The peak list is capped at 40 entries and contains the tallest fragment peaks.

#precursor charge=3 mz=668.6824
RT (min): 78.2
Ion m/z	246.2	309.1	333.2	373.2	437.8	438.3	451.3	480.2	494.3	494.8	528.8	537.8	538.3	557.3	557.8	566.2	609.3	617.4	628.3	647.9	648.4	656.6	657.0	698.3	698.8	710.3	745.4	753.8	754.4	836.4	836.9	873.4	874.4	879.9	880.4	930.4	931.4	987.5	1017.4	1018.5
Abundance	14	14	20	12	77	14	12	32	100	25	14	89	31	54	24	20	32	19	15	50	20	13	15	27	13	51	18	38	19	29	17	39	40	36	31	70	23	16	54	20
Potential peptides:
1. [+304.2071]-AAGLQELSGYTEFSAR (prob. 0.99)
Formula: C82[13C]7H139N21[15N]2O29
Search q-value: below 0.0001
Source protein: Methyltransferase, putative (KY5_0156c, A0A291Q106)
Taxon: Streptomyces formicae
Precursor neutral mass: 2003.025 Da
Residues the ladder does not order: A1-L4, A15-R16
Peak identities:
y2: 246.2
y3: 333.2
y4: 480.2
y5: 609.3
y6: 710.3
y7: 873.4
y8: 930.4
y9: 1017.4
b4: 617.4
b5: 745.4
b5++: 373.2
b6: 874.4
b7: 987.5
b8++: 537.8
b10++: 647.9
b11++: 698.3
b13++: 836.4
b14++: 879.9
b8-H2O++: 528.8
b12-H2O++: 753.8
b9++ or y10++: 566.2
y8 isotope: 931.4
y9 isotope: 1018.5

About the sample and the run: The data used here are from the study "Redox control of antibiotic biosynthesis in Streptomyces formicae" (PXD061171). Sample: Streptomyces formicae. The study examines how the formicamycin biosynthetic gene cluster in Streptomyces formicae is regulated by its pathway-specific regulators, including the redox-sensitive MarR-family repressor ForJ. Whole-cell proteomics compared wild type with a forJ deletion mutant grown on solid medium, using TMT16plex multiplexing with high-pH reversed-phase fractionation. Experimental condition: material: whole-cell biomass; medium: SFM agar; time: 5 days growth. The digest was prepared with trypsin. Acquired on Orbitrap Eclipse with CID. Fragment masses are of low resolution, good to about 0.5 m/z.